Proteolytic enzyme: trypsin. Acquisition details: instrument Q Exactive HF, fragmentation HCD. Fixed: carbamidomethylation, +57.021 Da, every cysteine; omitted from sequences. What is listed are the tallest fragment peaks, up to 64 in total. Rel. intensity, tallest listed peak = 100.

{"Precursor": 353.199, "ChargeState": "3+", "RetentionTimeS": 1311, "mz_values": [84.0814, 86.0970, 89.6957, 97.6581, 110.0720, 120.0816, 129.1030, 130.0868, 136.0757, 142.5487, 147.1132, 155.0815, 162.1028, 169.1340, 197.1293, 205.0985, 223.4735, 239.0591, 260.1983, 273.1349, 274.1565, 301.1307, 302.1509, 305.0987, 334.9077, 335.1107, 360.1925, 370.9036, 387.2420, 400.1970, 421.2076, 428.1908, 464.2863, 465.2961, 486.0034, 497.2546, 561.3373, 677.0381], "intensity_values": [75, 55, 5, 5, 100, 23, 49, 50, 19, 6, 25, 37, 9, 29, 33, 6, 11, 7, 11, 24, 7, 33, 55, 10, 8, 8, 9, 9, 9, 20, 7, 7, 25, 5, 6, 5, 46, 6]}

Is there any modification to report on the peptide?
No, there is none to report.

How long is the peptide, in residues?
9 amino acid residues.

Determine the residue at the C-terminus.
Lysine, i.e. K.

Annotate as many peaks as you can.
147.1132 is y1 +K, 260.1983 is y2 +I, 464.2863 is y4 +GF, 561.3373 is y5 +P, 197.1293 is b2 +PV, 360.1925 is b3 +Y, 497.2546 is b4 +H, 129.1030 is y1-H2O, 130.0868 is y1-NH3, 169.1340 is a2, 155.0815 is int(PG), 205.0985 is int(GF), 273.1349 is int(YH-CO), 301.1307 is int(YH), 302.1509 is int(PGF), 400.1970 is int(VYH), 84.0814 is imm K-NH3, 86.0970 is imm L/I, 110.0720 is imm H, 120.0816 is imm F, 136.0757 is imm Y

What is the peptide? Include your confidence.
PVYHPGFIK
Confidence in the match: 99%
Other candidates: nothing close

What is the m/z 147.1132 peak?
mz=147.1132; ion=y1; description=the last residue (K), charge 1+

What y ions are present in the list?
y1, y2, y4 and y5.

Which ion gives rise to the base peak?
m/z 110.0720 represents imm H, namely the immonium ion of histidine.